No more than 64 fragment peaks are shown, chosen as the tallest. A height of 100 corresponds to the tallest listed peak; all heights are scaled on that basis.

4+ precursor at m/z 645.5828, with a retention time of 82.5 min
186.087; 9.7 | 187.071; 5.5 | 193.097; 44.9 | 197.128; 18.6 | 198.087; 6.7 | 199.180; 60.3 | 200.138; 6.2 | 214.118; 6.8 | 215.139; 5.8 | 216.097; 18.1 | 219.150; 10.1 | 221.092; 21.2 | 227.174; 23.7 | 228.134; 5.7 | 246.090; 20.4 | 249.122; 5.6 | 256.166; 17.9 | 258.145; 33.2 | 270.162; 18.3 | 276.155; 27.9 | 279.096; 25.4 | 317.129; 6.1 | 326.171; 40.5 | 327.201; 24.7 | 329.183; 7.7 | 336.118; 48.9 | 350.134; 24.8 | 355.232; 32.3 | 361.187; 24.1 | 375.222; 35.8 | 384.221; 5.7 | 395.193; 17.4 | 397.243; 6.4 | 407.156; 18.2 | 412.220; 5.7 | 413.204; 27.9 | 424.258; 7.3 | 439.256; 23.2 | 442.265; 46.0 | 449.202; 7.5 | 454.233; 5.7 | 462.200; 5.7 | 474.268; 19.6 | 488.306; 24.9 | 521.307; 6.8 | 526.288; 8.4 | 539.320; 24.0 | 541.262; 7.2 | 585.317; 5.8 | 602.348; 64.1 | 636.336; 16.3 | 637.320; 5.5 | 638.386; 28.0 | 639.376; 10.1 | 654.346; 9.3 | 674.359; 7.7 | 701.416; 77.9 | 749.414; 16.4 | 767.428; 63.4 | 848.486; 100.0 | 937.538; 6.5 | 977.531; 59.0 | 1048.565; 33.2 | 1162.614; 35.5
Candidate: IIQSPVEIGYDAMNAEFVNLVEK
Probability correct: 99%
Alternative assignments: nothing close
Theoretical neutral mass: 2578.2989 Da
Matched intensity: 89%
Backbone bonds with an ion: 16 of 22
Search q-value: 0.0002
Residues whose order the peaks leave open: I8-G9, Y10-M13, E22-K23
Fragment assignments:
848.486: y7
701.416: y6
602.348: y5
767.428: b7
199.180: a2
977.531: y8
336.118: int. GYD
442.265: b4
193.097: int. GY-CO
326.171: int. PVE
375.222: y3
1162.614: y10
258.145: y2-H2O
1048.565: y9
355.232: b3
638.386: b6
276.155: y2
413.204: int. SPVE
279.096: int. YD
488.306: y4
350.134: int. YDA
327.201: int. VNL
361.187: int. FVN
539.320: b5
227.174: b2
439.256: int. PVEI
221.092: int. GY
246.090: int. MN
474.268: int. FVNL
197.128: int. PV
407.156: int. GYDA
216.097: int. QS
749.414: b7-H2O
186.087: int. NA
329.183: int. IQS
449.202: int. IGYD
424.258: b4-H2O
214.118: int. VN
521.307: b5-H2O
198.087: int. QS-H2O
937.538: b9
200.138: int. NL-CO
317.129: int. AMN
585.317: y5-NH3
228.134: int. NL
462.200: int. NAEF
412.220: int. QSPV
187.071: int. DA

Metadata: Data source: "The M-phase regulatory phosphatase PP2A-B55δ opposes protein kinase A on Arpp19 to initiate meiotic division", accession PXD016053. Source organism: Xenopus laevis. Digest: trypsin. Acquisition was done on Q Exactive Plus.